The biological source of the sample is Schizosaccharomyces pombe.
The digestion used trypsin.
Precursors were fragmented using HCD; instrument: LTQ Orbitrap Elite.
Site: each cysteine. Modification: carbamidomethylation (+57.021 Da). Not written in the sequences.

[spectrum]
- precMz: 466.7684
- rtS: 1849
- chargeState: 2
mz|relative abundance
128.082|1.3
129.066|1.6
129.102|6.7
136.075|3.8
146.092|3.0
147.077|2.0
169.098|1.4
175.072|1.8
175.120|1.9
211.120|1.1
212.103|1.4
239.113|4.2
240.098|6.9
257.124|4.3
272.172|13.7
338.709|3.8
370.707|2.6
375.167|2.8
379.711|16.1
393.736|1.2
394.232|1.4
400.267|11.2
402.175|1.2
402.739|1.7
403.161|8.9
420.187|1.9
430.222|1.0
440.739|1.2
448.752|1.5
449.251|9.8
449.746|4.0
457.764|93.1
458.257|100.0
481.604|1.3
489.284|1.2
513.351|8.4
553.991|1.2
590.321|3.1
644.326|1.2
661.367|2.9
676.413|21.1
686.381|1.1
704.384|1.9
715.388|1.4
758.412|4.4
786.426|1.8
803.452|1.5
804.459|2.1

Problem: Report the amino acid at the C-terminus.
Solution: Arginine (R)

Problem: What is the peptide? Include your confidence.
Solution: QQYLKPR
Match confidence: 0.99

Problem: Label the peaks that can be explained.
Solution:
136.08 → Imm-Y
175.12 → y1
239.11 → b2-H2O
240.10 → b2-NH3
257.12 → b2
272.17 → y2
338.71 → y5²⁺
370.71 → b6-H2O²⁺
379.71 → b6²⁺
400.27 → y3
402.18 → b3-H2O
402.74 → y6²⁺
403.16 → b3-NH3
420.19 → b3
457.76 → p-H2O²⁺
458.26 → p-NH3²⁺
513.35 → y4
661.37 → b5
676.41 → y5
758.41 → b6

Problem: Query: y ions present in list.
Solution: y1, y2, y3, y4, y5 and y6.

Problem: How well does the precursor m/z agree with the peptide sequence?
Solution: By calculation the m/z is 466.7693, which means an error of -1.8 ppm.

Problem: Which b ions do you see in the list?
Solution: b2, b3, b5 and b6.

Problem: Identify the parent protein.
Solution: Pre-mRNA-splicing factor ATP-dependent RNA helicase-like protein cdc28 (cdc28, Q10752), residues 241 to 247.